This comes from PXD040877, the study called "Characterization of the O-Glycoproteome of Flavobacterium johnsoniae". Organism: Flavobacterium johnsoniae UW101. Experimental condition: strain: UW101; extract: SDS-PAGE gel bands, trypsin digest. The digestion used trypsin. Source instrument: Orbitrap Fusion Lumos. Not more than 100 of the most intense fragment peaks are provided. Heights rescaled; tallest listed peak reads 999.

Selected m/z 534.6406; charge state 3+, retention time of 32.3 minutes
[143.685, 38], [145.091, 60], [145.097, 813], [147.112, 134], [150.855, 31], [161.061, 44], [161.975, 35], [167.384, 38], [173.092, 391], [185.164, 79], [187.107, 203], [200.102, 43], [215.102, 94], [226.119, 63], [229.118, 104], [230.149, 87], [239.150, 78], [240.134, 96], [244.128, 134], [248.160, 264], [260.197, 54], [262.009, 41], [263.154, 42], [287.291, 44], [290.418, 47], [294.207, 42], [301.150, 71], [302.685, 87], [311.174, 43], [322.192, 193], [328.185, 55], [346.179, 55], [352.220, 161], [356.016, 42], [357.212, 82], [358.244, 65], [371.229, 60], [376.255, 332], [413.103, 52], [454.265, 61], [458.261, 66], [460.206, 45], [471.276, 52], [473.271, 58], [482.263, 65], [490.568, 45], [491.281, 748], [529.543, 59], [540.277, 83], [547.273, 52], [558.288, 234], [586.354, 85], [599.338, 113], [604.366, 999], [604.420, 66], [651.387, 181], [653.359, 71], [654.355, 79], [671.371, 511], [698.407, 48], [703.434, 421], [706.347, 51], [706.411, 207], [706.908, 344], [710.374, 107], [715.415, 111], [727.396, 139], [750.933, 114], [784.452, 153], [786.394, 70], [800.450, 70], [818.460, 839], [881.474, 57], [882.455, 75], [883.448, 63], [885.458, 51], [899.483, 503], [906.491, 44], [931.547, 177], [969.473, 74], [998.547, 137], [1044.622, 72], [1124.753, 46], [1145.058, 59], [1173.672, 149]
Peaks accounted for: 147.112 = y1; 248.160 = y2; 376.255 = y3; 491.281 = y4; 604.366 = y5; 302.685 = y5++; 703.434 = y6; 352.220 = y6++; 818.460 = y7; 931.547 = y8; 1044.622 = y9; 1173.672 = y10; 651.387 = y11++; 715.415 = y12++; 750.933 = y13++; 173.092 = b2; 301.150 = b3; 558.288 = b5; 671.371 = b6; 784.452 = b7; 899.483 = b8; 998.547 = b9; 230.149 = y2-H2O; 358.244 = y3-H2O; 473.271 = y4-H2O; 586.354 = y5-H2O; 800.450 = y7-H2O; 706.411 = y12-H2O++; 706.908 = y12-NH3++; 540.277 = b5-H2O; 653.359 = b6-H2O; 881.474 = b8-H2O; 882.455 = b8-NH3; 145.097 = a2; 187.107 = internal DV-CO; 200.102 = internal AQ; 215.102 = internal DV; 229.118 = internal LD; 244.128 = internal DK; 328.185 = internal LDV; 357.212 = internal IDK; 371.229 = internal KEL; 458.261 = internal IDKT
Peptide call: TAQKELLDVIDKTK
Match confidence: very strong, 99%
Modifications: none; Formula: C70H124N18O24; Precursor mass error: -2.3 ppm; Backbone bonds with an ion: 13 of 13; Protein match: Isoprenyl transferase (Fjoh_1691, A5FJ91); Residues: 114-127; Taxon: Flavobacterium johnsoniae; Precursor neutral mass: 1600.900 Da